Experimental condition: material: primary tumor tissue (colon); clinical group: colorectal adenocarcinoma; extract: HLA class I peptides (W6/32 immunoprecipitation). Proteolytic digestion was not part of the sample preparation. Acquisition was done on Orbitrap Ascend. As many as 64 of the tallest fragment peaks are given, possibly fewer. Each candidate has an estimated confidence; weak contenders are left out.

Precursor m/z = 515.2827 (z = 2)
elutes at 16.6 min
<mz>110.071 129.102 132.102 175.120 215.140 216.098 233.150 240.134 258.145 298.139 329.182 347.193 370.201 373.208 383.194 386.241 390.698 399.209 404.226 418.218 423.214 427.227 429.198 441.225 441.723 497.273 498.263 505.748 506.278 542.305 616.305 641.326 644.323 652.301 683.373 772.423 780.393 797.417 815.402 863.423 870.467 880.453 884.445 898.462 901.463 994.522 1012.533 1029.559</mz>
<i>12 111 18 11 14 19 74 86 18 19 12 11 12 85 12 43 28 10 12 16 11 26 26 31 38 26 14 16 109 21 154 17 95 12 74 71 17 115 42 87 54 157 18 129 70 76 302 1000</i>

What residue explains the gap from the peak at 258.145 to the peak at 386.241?
Gap of 128.096 observed, consistent with residue mass 128.095 for lysine (K).

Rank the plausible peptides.
- KEKPAENTL - 99%

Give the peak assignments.
132.102: y1 | 215.140: y2-18 | 233.150: y2 | 240.134: b2-18 | 258.145: b2 | 298.139: PAE internal | 329.182: y3-18 | 347.193: y3 | 386.241: b3 | 390.698: b7-17(2+) | 399.209: b7(2+) | 441.225: b8-17(2+) | 506.278: p-18(2+) | 644.323: y6 | 683.373: b6 | 772.423: y7 | 780.393: b7-17 | 797.417: b7 | 870.467: a8 | 880.453: b8-18 | 884.445: y8-17 | 898.462: b8 | 901.463: y8 | 1029.559: p

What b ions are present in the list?
b2, b3, b6, b7 and b8.

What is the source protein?
Zinc finger protein 638 (ZNF638, Q14966), residues 1350 to 1358.